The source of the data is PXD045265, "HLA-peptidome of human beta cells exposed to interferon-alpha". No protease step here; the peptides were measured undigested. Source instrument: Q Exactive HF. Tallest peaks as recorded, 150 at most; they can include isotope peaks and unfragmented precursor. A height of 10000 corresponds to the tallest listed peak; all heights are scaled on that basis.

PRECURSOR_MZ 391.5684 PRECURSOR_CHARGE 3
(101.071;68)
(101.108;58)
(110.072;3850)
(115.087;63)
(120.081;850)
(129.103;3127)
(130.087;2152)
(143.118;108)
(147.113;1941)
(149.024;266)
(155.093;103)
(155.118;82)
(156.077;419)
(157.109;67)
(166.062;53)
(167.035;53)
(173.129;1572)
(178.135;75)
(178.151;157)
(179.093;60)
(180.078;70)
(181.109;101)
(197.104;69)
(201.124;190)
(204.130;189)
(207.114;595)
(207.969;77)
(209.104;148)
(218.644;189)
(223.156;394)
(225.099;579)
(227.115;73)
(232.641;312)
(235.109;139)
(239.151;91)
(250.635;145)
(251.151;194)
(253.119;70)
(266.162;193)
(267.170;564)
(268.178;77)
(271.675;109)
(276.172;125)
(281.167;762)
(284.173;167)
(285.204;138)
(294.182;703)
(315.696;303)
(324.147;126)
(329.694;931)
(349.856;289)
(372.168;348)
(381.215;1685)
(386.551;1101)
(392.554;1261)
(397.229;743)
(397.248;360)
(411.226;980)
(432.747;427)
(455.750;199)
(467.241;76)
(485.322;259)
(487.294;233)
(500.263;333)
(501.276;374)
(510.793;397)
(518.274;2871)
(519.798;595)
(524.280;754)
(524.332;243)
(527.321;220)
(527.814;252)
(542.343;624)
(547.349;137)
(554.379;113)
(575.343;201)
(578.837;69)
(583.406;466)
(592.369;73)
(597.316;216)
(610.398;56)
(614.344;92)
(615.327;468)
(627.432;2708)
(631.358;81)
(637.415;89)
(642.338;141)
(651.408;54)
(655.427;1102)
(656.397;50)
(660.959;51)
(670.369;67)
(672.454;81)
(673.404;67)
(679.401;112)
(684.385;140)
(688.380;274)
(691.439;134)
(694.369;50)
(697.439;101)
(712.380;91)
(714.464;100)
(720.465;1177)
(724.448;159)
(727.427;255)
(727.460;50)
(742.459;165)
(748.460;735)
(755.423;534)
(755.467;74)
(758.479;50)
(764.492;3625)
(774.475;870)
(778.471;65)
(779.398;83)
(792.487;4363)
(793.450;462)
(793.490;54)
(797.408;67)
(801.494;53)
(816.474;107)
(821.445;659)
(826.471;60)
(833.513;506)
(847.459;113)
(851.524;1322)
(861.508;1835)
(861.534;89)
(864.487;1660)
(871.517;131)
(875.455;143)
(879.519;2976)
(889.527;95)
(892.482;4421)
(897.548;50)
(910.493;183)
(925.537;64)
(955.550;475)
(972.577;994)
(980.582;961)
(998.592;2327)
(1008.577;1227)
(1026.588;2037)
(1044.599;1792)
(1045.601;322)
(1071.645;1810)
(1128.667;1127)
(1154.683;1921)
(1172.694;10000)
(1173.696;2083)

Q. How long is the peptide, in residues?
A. Peptide length = 10 residues.

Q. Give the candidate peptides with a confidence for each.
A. TVRKGLHSFK [almost certain, 99%]

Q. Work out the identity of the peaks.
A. 1172.694 precursor, 792.487 b7, 110.072 imm. H, 764.492 a7, 129.103 y1-H2O, 879.519 b8, 518.274 y4, 627.432 a6, 998.592 a9, 130.087 y1-NH3, 1173.696 precursor iso1, 1026.588 b9, 147.113 y1, 861.508 b8-H2O, 1071.645 y9, 381.215 y3, 173.129 a2, 851.524 a8, 1008.577 b9-H2O, 655.427 b6, 972.577 y8, 774.475 b7-H2O, 120.081 imm. F, 294.182 y2, 542.343 b5, 955.550 y8-NH3, 372.168 internal-HSF, 500.263 y4-H2O, 688.380 y6, 485.322 b4, 527.814 y9-NH3++, 524.332 b5-H2O, 527.321 y9-H2O++, 201.124 b2, 250.635 y4-H2O++, 276.172 y2-H2O, 271.675 b5++, 816.474 y7, 637.415 b6-H2O, 631.358 y5, 670.369 y6-H2O, 101.108 imm. K, 793.490 b7 iso1
Probably mixed in: HIRGPPYAHK (3+, m/z 392.55): 251.151 b2, 284.173 y2, 615.327 y5, 712.380 y6, 821.445 b7, 892.482 b8